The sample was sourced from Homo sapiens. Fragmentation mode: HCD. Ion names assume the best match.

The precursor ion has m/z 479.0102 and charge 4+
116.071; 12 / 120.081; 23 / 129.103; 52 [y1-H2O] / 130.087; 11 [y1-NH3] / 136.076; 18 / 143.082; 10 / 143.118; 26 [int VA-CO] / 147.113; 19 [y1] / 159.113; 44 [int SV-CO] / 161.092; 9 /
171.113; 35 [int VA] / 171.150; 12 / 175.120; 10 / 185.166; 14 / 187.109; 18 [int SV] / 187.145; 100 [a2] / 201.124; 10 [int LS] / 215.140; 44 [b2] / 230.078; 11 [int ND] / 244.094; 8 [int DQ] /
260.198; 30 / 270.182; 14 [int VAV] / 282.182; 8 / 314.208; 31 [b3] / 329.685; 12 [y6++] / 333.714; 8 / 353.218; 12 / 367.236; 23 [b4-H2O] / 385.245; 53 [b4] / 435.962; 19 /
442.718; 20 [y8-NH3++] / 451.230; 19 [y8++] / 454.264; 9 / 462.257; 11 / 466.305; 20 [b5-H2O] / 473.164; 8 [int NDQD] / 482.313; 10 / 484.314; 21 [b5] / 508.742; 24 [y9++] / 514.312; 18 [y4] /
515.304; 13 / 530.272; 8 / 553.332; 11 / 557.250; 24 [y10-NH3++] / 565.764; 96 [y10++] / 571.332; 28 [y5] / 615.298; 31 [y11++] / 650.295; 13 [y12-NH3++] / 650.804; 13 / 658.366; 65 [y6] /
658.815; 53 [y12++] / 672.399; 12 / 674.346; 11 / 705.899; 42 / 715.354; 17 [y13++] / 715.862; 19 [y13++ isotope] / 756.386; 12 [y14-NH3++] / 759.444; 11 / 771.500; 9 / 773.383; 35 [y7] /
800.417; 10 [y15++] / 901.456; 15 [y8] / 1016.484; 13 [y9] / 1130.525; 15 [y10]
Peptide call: TIVAVLSVNDQDSGPNRK
Estimated probability: 99%
Modifications: none | Molecular formula: C80H137N25O29 | Calculated monoisotopic mass: 1912.0014 Da | Precursor mass error: +5.4 ppm | Share of listed intensity explained: 76% | Protein match: Protocadherin alpha-C2 (PCDHAC2, Q9Y5I4) | Location: 382-399 | Precursor neutral mass: 1912.012 Da | Residues the ladder does not order: T1-I2, P15-R17